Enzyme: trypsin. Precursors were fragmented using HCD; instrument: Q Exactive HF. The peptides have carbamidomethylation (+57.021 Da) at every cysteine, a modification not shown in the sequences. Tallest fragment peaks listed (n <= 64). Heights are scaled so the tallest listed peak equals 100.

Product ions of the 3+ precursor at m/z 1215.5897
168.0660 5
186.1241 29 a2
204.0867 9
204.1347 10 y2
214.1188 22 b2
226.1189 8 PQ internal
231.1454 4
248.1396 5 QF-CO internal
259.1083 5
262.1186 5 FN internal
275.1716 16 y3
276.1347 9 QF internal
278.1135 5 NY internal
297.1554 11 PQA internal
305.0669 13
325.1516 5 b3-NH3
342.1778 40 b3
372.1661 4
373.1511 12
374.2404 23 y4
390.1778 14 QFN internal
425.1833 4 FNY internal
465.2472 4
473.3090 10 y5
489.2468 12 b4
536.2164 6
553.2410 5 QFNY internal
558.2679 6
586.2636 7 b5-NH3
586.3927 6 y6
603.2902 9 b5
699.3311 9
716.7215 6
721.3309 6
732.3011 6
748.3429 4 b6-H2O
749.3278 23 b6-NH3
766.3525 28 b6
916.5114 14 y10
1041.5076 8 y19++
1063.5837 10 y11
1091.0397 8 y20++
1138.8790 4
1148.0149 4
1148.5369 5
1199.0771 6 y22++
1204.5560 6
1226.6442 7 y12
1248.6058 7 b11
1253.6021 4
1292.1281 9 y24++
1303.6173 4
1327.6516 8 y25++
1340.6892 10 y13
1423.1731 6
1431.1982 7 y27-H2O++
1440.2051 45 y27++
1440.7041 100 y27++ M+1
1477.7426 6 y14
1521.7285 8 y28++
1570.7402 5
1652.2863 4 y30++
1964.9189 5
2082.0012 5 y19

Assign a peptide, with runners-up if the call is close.
NVQFNYPQASVTDVTQNNFHNYFGGSEIVVAGK
ID confidence: 99%
Also possible: none close

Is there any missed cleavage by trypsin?
Zero missed sites.